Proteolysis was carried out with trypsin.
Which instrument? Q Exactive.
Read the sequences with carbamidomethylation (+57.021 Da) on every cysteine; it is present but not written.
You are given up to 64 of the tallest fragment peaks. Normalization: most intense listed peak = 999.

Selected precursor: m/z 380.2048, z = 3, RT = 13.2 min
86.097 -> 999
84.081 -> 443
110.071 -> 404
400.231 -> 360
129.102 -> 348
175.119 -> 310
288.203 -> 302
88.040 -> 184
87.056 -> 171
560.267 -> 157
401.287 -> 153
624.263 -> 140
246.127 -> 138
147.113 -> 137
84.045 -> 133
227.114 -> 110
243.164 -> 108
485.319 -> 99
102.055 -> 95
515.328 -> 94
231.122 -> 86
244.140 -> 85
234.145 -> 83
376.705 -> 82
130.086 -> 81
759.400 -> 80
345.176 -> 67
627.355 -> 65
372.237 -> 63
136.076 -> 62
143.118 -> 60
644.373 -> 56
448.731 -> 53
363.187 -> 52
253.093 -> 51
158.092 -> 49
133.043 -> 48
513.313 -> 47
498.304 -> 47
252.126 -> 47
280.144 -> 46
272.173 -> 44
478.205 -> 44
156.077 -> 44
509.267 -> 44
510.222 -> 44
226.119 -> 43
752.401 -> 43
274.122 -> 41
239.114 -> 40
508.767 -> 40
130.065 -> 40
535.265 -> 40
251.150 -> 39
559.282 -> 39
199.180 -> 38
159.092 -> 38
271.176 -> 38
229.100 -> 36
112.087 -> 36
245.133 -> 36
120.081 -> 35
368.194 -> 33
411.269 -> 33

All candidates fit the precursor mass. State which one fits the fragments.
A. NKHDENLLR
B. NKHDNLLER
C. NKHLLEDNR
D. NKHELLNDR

A = NKHDENLLR. Ion types: b and y; matched: 7 for A, 4 for B, 3 for C and 3 for D.

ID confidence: 99%
Peak assignments: 86.097 (imm L/I), 84.081 (imm K-NH3), 110.071 (imm H), 175.119 (y1), 288.203 (y2), 88.040 (imm D), 87.056 (a1), 401.287 (y3), 84.045 (imm E-H2O), 102.055 (imm E), 515.328 (y4), 759.400 (y6), 644.373 (y5), 448.731 (y7^2), 253.093 (internal-HD), 158.092 (y1-NH3), 498.304 (y4-NH3), 478.205 (b4-NH3), 226.119 (b2-NH3), 239.114 (b4-H2O^2), 271.176 (y2-NH3), 112.087 (imm R-NH3)